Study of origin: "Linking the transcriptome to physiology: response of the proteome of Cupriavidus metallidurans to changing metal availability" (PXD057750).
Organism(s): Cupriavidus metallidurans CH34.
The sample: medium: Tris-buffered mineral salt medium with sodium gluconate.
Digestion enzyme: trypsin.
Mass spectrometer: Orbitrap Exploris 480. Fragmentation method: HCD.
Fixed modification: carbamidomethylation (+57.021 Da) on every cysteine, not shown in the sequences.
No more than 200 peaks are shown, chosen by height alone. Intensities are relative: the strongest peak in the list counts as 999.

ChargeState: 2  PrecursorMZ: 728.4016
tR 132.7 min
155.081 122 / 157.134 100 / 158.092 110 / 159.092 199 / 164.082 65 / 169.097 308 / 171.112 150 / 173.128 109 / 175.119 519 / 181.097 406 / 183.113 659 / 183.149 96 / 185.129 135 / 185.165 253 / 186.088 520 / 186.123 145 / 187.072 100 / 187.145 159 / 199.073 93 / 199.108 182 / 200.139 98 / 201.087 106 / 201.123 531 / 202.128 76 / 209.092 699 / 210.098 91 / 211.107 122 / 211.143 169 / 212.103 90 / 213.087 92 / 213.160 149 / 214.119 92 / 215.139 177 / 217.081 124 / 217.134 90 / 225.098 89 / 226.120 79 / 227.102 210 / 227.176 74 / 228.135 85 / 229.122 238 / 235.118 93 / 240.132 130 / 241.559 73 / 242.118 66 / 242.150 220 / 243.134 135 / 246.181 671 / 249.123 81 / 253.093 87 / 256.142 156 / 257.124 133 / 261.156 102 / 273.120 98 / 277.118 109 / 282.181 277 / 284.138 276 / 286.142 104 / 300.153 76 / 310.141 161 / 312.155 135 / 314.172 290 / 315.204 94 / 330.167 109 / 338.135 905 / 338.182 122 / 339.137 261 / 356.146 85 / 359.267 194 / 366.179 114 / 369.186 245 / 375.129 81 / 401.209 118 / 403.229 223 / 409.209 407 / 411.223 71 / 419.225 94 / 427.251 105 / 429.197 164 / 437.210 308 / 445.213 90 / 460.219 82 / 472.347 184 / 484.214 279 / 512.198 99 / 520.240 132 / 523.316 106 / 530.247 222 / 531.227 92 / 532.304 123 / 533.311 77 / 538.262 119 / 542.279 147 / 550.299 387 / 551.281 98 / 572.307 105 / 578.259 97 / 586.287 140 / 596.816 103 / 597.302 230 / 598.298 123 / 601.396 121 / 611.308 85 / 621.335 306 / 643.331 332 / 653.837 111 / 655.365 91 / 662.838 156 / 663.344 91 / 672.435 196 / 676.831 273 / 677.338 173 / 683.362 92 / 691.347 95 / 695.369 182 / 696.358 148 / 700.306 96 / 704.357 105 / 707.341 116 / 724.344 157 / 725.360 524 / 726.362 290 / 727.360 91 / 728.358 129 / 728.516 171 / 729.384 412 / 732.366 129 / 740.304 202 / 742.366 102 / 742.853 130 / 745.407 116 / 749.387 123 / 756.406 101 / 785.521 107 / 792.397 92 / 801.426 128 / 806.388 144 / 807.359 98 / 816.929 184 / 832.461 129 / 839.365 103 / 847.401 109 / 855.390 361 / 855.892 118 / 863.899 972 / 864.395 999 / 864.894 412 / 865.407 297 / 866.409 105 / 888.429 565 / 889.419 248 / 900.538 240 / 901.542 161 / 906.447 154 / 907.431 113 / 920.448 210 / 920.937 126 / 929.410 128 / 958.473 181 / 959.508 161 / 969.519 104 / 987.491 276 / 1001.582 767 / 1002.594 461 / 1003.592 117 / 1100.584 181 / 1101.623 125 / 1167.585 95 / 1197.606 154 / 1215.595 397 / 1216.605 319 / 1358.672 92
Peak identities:
338.135  b3-18
1001.582  y9
209.092  b2-18
246.181  y2
1002.594  y9 M+1
437.210  b4-18
314.172  internal LAE
339.137  b3-18 M+1
900.538  y8
227.102  b2
672.435  y6
359.267  y3
472.347  y4
199.108  a2
429.197  internal DLAE
901.542  y8 M+1
312.155  internal EVT-18
601.396  y5
1003.592  y9 M+2
330.167  internal EVT
785.521  y7
655.365  y12-17(2+)
356.146  b3
300.153  internal DLA
Proposed peptide: EPEVTDLAELLVK
Match confidence: very strong, 99%
Precursor error: +1.3 ppm
Bonds covered: 10 of 12
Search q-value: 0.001
From protein: UDP-N-acetylglucosamine 1-carboxyvinyltransferase (murA, Q1LIA4)
Neutral mass: 1454.789 Da
Order not shown by the fragments: E1-P2, V12-K13
Probably co-isolated: RPDDLQYVLDHMQDLVVK [z=3] - b3 369.186, b4 484.214, b5 597.302, b6 725.360, y7 832.461, y8 969.519, b8 987.491, b10 1215.595